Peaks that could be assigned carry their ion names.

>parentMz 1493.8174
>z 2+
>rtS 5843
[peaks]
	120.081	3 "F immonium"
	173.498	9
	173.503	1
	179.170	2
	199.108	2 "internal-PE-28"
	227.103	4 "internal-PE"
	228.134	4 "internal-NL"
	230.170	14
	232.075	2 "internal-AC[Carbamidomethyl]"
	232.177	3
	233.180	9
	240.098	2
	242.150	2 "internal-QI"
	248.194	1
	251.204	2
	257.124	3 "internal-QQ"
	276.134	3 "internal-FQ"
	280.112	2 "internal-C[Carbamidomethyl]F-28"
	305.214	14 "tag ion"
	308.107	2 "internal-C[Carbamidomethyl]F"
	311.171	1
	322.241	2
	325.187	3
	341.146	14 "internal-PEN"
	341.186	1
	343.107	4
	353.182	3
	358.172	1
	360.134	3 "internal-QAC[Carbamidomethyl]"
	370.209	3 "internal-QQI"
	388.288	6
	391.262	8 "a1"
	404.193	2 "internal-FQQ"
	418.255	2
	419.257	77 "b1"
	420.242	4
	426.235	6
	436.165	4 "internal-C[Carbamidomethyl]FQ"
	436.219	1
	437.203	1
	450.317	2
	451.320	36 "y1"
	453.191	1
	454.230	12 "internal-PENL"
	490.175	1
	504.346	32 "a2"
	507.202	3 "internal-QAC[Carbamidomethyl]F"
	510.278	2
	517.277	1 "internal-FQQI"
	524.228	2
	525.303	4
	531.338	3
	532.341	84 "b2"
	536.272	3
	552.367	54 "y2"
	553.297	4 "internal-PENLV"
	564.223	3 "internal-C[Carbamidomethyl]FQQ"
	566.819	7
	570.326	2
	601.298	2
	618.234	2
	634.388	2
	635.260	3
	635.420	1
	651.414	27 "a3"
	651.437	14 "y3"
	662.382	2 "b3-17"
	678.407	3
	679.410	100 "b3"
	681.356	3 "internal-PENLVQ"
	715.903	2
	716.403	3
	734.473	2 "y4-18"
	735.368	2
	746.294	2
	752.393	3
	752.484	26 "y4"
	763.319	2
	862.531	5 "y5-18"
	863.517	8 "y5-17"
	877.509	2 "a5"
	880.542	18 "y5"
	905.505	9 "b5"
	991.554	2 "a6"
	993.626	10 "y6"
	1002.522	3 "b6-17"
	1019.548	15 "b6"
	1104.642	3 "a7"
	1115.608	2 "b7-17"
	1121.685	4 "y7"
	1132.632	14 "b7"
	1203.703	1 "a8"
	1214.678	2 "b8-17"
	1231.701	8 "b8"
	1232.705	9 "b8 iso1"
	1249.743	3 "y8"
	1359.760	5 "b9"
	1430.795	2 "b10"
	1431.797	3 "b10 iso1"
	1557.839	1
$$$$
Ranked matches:
* [TMTpro]-NLFPENLVQAC[Carbamidomethyl]FQQIQTVTK[TMTpro] (confidence 99%)
Modifications: a TMTpro tag on the N-terminus, carbamidomethylation on C11 and a TMTpro tag on K20; Theoretical neutral mass: 2985.6243 Da; Mass error: -1.4 ppm; Share of listed intensity explained: 83%; Backbone bonds with an ion: 17 of 19; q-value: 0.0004

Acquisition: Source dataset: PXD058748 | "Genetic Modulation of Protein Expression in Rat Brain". Origin (species): Rattus norvegicus. The sample: material: whole brain. The proteins had been digested by trypsin. Fragment spectra were generated by HCD and measured on Orbitrap Fusion.